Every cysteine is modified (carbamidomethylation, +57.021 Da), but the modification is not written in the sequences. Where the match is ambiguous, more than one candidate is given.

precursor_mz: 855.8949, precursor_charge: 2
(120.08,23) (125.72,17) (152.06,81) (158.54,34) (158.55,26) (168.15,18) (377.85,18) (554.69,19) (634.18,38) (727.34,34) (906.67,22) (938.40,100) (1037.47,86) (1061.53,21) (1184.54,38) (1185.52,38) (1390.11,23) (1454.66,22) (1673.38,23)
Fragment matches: y8 938.40; y9 +V 1037.47; y10 +F 1184.54; y13(2+) +PTA 727.34; F immonium 120.08
Candidate: AEGPTAFVSIMEGCNK
Assignment confidence: 0.90
Molecular formula: C72H115N19O25S2; Monoisotopic mass: 1709.7753 Da; Explained intensity: 41%; Species: Escherichia coli; Observed mass: 1709.775 Da

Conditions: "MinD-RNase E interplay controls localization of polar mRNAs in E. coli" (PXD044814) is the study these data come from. The specimen is from Escherichia coli. The study asks which proteins localize E. coli mRNAs to the cell poles. Polar transcripts tagged with MS2 binding sites, or an untagged binding-site control, were expressed in a minicell-producing strain. Proteins bound to MS2-GFP were pulled down from purified minicells with anti-GFP and identified by LC-MS/MS. Conditions of this sample: strain: chi1488 (minicell-producing); material: minicells (cell poles); extract: anti-GFP pull-down of MS2-GFP-bound RNA, on-bead tryptic digest. Digest: trypsin. Mass spectrometer used: Q Exactive Plus. These are deconvoluted peaks, so an ion of higher charge, the precursor included, can appear at its 1+ m/z.